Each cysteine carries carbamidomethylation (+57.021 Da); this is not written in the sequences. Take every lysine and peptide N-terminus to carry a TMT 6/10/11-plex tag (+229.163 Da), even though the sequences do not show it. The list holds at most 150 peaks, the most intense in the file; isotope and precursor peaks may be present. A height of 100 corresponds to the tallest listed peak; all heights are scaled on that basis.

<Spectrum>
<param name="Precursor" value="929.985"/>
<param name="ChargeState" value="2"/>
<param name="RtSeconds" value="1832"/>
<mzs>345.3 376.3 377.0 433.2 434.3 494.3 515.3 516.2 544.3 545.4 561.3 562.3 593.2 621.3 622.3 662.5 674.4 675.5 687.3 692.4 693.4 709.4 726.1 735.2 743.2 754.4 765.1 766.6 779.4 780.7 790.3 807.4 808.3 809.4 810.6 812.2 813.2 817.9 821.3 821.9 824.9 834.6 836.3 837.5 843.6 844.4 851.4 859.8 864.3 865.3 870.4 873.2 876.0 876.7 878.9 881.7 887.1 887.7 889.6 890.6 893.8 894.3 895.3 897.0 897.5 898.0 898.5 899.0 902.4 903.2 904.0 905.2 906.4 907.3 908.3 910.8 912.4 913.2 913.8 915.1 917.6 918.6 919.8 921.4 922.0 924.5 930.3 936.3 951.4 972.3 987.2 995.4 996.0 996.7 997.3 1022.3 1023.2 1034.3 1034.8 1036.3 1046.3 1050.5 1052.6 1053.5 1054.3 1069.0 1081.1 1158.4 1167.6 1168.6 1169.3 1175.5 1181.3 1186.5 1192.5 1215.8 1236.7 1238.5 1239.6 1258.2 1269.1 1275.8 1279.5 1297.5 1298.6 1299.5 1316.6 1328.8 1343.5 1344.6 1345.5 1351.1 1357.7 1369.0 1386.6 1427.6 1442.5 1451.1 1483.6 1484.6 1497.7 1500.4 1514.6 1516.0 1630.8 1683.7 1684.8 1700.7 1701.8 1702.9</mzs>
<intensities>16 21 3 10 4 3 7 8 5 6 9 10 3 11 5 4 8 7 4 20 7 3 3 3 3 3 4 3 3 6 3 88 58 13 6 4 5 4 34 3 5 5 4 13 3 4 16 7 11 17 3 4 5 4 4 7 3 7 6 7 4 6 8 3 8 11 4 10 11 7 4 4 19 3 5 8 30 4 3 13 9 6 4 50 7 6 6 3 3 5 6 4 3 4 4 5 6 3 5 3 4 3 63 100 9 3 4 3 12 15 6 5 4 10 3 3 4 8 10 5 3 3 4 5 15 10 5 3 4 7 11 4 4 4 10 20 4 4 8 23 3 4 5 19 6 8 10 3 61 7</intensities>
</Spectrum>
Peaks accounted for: b5 at 807.4 | y8 at 1052.6 | b5 iso1 at 808.3 | p-H2O(2+) at 921.4 | y1 at 376.3 | b4 at 692.4 | b1 at 345.3 | b10 at 1298.6 | y5 at 837.5 | y9 at 1167.6 | b6 at 864.3 | b3 at 621.3 | b10 iso1 at 1299.5 | y2 at 433.2 | y3 at 561.3 | b12 at 1483.6 | y6 at 924.5 | b3 iso1 at 622.3 | y3-NH3 at 544.3 | y2 iso1 at 434.3 | a5 at 779.4 | y12-NH3 at 1497.7
Best hit: DEFADGASYLQGK [99%]
Modifications: only the fixed ones; Chemical formula: C77[13C]8H129N17[15N]2O27; Share of listed intensity explained: 31%; From protein: Ketol-acid reductoisomerase (NADP(+)) (ilvC, P58256); Position in protein: 26-38; Species: Escherichia coli

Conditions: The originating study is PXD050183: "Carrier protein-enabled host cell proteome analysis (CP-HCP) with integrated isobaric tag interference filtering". Source species: Escherichia coli. Sample details: strain: DH5-alpha; material: cell lysate digest; medium: LB broth. The enzyme used for digestion was trypsin. Spectra were recorded on Orbitrap Fusion using CID fragmentation. Low-resolution MS/MS; allow 0.5 m/z on fragment masses.